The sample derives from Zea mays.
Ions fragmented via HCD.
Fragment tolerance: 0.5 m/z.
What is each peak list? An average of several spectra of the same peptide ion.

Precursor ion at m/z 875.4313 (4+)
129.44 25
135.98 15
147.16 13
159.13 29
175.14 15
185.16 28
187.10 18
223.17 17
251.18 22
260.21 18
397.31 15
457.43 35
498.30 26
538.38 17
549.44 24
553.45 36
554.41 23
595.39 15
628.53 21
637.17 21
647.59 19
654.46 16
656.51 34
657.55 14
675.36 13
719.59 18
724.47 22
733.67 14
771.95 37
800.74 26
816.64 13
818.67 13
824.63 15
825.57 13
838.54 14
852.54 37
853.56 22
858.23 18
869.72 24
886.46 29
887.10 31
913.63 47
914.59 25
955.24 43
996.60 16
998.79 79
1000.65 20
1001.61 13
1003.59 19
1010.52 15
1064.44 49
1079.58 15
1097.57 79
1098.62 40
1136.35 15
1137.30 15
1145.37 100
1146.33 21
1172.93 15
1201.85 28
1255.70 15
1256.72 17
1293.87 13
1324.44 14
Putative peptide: HIMGVGEQPSGVTPSHPDSLFDIPSPC(cam)PALDLK (prob. 0.90)
Formula: C154H240N40O49S2; Matched intensity: 45%; Residues the ladder does not order: H1-I2, M3-V5, P9-T13, P14-D22, P28-D31
Fragment ions:
129.44 25 ?
135.98 15 ?
147.16 13 y1
159.13 29 ?
175.14 15 ?
185.16 28 ?
187.10 18 ?
223.17 17 a2
251.18 22 b2
260.21 18 y2
397.31 15 ?
457.43 35 y8++
498.30 26 ?
538.38 17 b5
549.44 24 y10++
553.45 36 ?
554.41 23 ?
595.39 15 b6
628.53 21 ?
637.17 21 ?
647.59 19 b13++
654.46 16 ?
656.51 34 y6
657.55 14 y6 M+1
675.36 13 ?
719.59 18 ?
724.47 22 b7
733.67 14 ?
771.95 37 ?
800.74 26 ?
816.64 13 y7
818.67 13 ?
824.63 15 ?
825.57 13 ?
838.54 14 ?
852.54 37 b8
853.56 22 b8 M+1
858.23 18 ?
869.72 24 ?
886.46 29 ?
887.10 31 ?
913.63 47 y8
914.59 25 y8 M+1
955.24 43 ?
996.60 16 ?
998.79 79 ?
1000.65 20 y9
1001.61 13 y9 M+1
1003.59 19 ?
1010.52 15 ?
1064.44 49 ?
1079.58 15 ?
1097.57 79 y10
1098.62 40 y10 M+1
1136.35 15 b22-H2O++
1137.30 15 ?
1145.37 100 b22++
1146.33 21 ?
1172.93 15 ?
1201.85 28 b23++
1255.70 15 ?
1256.72 17 ?
1293.87 13 b25++ or b13
1324.44 14 y25++